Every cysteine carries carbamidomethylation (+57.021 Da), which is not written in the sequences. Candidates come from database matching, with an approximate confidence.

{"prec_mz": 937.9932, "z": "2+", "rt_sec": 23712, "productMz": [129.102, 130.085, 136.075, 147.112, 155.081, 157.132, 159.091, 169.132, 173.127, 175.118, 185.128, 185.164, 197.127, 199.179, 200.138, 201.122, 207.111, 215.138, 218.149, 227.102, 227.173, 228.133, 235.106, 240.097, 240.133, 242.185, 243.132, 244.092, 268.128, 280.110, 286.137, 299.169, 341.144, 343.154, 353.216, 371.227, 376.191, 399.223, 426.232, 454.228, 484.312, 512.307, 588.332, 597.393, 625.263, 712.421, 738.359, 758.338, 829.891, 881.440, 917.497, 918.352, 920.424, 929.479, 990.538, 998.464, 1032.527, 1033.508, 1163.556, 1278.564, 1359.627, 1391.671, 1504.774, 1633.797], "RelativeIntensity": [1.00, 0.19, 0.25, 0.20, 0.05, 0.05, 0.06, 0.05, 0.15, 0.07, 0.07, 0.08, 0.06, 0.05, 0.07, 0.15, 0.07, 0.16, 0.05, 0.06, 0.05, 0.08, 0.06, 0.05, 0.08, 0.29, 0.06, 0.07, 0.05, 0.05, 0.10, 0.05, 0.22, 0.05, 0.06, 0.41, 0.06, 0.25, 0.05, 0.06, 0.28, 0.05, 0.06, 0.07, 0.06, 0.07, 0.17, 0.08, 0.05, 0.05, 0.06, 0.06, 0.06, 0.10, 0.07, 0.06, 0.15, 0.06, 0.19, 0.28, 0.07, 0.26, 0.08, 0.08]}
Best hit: IKEILDMDSEIEQLAK, 0.99
Elemental formula: C81H139N19O29S
Precursor mass error: +0.6 ppm
Matched intensity: 60%
Bonds covered: 11 of 15
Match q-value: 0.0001
Source protein: glutamine--fructose-6-phosphate transaminase (isomerizing) (TRIADDRAFT_49689, B3RLP7)
Residues: 512-527
Measured neutral mass: 1873.972 Da
Order not shown by the fragments: S9-I11, E12-L14
Annotation: 147.112 y1, 218.149 y2, 588.332 y5, 917.497 y8, 1032.527 y9, 1163.556 y10, 1278.564 y11, 1391.671 y12, 1504.774 y13, 1633.797 y14, 881.440 y15 2+, 242.185 b2, 371.227 b3, 484.312 b4, 597.393 b5, 712.421 b6, 129.102 y1-H2O, 130.085 y1-NH3, 200.138 y2-H2O, 201.122 y2-NH3, 353.216 b3-H2O, 929.479 precursor-NH3 2+, 157.132 internal LA-CO, 185.128 internal LA, 199.179 internal IL-CO, 215.138 internal EI-CO, 227.173 internal IL, 243.132 internal EI

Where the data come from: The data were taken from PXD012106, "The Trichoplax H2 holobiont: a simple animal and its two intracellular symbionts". The origin of the sample is Trichoplax sp. H2. Experimental condition: material: whole animals. The protease here was trypsin. Fragmentation by HCD; spectra measured on Q Exactive.